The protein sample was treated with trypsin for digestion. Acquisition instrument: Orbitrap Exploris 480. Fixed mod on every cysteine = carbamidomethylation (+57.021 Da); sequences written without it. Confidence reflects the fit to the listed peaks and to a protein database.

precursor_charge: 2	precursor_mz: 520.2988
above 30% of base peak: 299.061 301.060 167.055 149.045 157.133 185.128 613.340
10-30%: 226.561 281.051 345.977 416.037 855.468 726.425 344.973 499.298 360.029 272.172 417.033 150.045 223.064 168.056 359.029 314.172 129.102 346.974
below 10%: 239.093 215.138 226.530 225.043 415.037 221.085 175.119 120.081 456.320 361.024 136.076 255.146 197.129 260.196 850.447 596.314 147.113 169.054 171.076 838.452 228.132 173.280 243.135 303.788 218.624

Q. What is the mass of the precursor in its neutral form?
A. Multiplying (m/z − 1.00728) by 2 gives a neutral mass of 1038.583 Da.

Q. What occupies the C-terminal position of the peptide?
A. Arginine, symbol R.

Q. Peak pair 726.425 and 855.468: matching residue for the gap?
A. Observed difference: 129.043. Matching residue: glutamate (E). Residue mass: 129.043.

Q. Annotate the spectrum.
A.
y1 +R	175.119
y2 +P	272.172
y5 +GAV	499.298
y6 +N	613.340
y7 +I	726.425
y8 +E	855.468
b2 +AL	185.128
b3 +E	314.172
y2-17	255.146
y6-17	596.314
a2	157.133
internal GAV	228.132

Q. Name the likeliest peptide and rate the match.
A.
#1 ALEINGAVPR: 99%

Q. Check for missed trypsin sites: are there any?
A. No.

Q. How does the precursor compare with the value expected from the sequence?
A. We calculate m/z 520.2984, so the error is +0.8 ppm.

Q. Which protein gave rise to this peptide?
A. NAD-binding protein (FOMPIDRAFT_153578, S8FIU1, Fomitopsis schrenkii), residues 100 to 109.